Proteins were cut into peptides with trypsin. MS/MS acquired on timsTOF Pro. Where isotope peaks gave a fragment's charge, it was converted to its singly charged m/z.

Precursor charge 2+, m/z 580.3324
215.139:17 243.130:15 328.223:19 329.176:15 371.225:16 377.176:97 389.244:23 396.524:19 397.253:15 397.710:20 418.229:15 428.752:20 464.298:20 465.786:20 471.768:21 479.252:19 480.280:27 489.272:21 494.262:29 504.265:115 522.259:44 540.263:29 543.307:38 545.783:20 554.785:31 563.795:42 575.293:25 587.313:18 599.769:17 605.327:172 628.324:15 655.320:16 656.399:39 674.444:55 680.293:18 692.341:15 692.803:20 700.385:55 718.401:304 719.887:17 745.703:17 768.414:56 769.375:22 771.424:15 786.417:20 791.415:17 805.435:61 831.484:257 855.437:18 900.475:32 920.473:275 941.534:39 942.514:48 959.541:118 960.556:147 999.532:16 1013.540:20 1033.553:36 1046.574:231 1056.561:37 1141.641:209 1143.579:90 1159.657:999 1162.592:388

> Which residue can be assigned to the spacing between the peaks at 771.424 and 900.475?
Between the peaks lies a gap of 129.051, matching glutamate (E), for which the residue mass is 129.043.

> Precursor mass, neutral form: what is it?
Mass (neutral) 1158.650 Da, computed as (m/z − 1.00728) × 2.

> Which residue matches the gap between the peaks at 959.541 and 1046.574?
A difference of 87.033 is observed; it matches serine (S), residue mass 87.032.

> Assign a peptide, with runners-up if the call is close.
ISQLK(+86.04)DELK
Certainty: fairly high, 90%

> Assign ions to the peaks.
y3 = 389.244 | y4 = 504.265 | y5 = 718.401 | y6 = 831.484 | y7 = 959.541 | y7++ = 480.280 | y8 = 1046.574 | b3 = 329.176 | b5 = 656.399 | b6 = 771.424 | b7 = 900.475 | b8 = 1013.540 | y3-H2O = 371.225 | y5-H2O = 700.385 | y7-H2O = 941.534 | y7-NH3 = 942.514 | y7-NH3++ = 471.768 | prec = 1159.657

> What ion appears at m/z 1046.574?
Identity of m/z 1046.574: y8 - the last 8 residues (SQLKDELK), charge 1+.